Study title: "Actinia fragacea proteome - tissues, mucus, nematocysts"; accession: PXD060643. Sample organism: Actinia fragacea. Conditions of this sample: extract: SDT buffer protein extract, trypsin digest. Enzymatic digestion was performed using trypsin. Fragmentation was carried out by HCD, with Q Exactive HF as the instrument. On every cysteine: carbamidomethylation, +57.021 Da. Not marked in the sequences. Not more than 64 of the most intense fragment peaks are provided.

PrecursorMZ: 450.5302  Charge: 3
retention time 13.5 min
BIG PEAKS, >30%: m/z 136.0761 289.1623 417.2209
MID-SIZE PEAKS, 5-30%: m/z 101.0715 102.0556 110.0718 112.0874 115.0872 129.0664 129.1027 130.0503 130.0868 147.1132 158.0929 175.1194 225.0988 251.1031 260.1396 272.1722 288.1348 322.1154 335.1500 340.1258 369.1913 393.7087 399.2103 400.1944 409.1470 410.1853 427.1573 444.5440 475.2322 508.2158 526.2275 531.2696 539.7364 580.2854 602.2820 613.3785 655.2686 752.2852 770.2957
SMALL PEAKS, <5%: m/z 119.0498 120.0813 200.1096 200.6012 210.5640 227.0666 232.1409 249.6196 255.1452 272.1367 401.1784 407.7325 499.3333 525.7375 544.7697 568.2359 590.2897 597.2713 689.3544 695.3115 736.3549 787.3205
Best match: DSHSVEDYQGGR
Est. probability: 0.99
Mass error: +3.3 ppm
Bonds covered: 9 of 11
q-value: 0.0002
Residues whose order the peaks leave open: D1-H3
Ions assigned: 101.0715: Q immonium | 102.0556: E immonium | 110.0718: H immonium | 112.0874: R-NH3 immonium | 136.0761: Y immonium | 158.0929: y1-NH3 | 175.1194: y1 | 200.6012: y4-NH3²⁺ | 225.0988: internal-SH | 232.1409: y2 | 272.1367: y3-NH3 | 289.1623: y3 | 322.1154: b3-H2O | 340.1258: b3 | 399.2103: y4-H2O | 400.1944: y4-NH3 | 409.1470: b4-H2O | 417.2209: y4 | 427.1573: b4 | 508.2158: b5-H2O | 526.2275: b5 | 580.2854: y5 | 655.2686: b6 | 695.3115: y6 | 752.2852: b7-H2O | 770.2957: b7